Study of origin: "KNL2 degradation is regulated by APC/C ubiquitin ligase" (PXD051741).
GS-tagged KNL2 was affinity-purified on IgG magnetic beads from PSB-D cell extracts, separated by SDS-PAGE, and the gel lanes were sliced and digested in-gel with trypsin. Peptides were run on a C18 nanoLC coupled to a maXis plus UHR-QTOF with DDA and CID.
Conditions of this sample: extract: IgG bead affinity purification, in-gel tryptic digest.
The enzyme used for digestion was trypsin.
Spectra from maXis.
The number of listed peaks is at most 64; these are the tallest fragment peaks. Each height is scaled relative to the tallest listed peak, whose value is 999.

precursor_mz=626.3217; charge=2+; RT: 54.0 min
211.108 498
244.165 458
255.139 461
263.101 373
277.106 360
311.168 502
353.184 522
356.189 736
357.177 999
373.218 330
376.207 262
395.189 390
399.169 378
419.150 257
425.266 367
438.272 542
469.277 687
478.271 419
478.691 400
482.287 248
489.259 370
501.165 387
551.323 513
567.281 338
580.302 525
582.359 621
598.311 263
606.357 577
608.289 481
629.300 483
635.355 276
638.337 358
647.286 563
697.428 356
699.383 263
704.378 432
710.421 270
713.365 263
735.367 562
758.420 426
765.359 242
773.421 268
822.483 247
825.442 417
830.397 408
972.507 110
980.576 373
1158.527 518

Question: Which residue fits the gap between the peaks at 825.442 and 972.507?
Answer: Gap 147.065: phenylalanine (F), residue mass 147.068.

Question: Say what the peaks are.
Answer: 356.189 (b(3)); 469.277 (b(4)); 582.359 (b(5)); 710.421 (b(6)); 825.442 (b(7)); 972.507 (b(8)); 263.101 (y(2)-NH3); 765.359 (y(6)-H2O); 211.108 (b(2)-NH3)

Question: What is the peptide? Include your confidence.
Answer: VQQLLQDFFN, probability 99%

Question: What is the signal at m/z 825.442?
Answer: You are looking at b(7) at m/z 825.442, which corresponds to the first 7 residues (VQQLLQD), charge 1+.